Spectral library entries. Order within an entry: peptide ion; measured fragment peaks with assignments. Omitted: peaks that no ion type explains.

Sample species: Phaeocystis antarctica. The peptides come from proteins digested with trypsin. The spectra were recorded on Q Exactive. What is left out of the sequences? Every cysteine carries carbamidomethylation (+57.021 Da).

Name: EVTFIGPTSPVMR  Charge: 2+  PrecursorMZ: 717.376
102.055:7 (a1)
120.081:92 (immonium F)
158.092:9 (y1-NH3)
175.119:44 (y1)
201.123:37 (a2)
229.118:21 (b2)
312.154:30 (b3-H2O)
330.167:15 (b3)
394.208:18 (y7(2+))
459.223:15 (b4-H2O)
787.410:24 (y7)
844.435:100 (y8)
845.428:24 (b8)
957.509:25 (y9)
Est. probability: 0.99